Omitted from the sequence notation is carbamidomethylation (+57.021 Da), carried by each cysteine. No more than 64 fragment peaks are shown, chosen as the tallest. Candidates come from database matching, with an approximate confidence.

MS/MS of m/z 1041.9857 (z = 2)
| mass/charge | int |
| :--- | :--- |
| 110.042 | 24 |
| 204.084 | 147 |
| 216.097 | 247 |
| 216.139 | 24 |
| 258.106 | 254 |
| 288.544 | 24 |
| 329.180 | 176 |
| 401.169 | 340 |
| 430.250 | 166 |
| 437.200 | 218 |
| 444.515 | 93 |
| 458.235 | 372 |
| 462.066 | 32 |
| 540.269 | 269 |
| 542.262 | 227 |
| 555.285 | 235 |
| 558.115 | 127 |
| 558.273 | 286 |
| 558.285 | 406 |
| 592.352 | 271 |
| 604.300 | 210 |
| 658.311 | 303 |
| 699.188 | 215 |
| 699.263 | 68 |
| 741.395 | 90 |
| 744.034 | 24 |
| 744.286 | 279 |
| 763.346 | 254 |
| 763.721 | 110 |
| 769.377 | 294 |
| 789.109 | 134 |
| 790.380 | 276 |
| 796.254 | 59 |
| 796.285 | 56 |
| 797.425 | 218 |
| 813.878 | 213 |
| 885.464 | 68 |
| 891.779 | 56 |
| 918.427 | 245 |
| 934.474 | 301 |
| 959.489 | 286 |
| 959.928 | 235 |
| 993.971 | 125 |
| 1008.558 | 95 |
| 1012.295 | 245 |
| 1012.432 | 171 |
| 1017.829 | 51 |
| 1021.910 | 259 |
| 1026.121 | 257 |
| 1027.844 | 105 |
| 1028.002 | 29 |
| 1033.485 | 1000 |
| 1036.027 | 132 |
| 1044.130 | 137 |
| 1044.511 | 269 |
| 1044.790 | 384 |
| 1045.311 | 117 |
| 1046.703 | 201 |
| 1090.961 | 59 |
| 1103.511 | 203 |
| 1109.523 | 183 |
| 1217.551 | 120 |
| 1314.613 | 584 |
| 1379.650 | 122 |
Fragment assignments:
  604.300 y6
  790.380 y7 +W
  918.427 y8 +Q
  1103.511 y10 +QG
  1217.551 y11 +N
  1314.613 y12 +P
  763.346 y14^2 +PN
  813.878 y15^2 +T
  216.097 b2 +SQ
  329.180 b3 +I
  558.285 b5 +QT
  769.377 b7 +PN
  540.269 b5-H2O
  1033.485 p-NH3^2
Candidates, best first:
#1 SQIQTPNPNQGQWSGQNAK (0.99)
Molecular formula: C87H135N29O31
Error: -14.9 ppm
Intensity explained: 35%
Cleavages seen: 10 of 18
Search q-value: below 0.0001
Neutral mass: 2081.957 Da

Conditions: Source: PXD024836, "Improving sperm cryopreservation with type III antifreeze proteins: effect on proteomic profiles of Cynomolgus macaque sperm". The sample: organism: Macaca fascicularis; material: sperm. Digestion: trypsin. For these measurements the instrument was timsTOF Pro.